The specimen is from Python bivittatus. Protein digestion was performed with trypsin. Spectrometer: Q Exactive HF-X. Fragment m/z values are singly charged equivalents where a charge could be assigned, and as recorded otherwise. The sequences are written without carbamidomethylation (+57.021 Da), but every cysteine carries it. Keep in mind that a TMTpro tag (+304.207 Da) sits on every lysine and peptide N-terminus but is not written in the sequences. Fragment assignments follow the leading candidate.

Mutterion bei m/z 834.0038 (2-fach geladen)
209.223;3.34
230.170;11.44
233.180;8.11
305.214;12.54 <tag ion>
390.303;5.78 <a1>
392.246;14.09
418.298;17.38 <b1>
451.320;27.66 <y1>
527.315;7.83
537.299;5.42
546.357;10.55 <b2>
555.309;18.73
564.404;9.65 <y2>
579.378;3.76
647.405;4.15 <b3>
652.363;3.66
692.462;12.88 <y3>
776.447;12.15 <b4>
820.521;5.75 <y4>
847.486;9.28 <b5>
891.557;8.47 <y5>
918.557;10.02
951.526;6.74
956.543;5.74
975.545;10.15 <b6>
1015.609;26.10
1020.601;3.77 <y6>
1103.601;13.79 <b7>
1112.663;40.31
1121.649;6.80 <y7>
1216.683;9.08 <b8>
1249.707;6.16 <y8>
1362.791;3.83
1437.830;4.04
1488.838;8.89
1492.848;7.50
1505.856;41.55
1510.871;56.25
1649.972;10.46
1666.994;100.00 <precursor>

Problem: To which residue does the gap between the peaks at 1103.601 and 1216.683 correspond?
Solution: Observed difference: 113.082. Matching residue: leucine or isoleucine (L/I). Residue mass: 113.084.

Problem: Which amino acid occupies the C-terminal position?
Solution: Lysine, written K.

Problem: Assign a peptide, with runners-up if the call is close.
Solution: LQTEAQQLK
Match confidence: high
Other candidates: none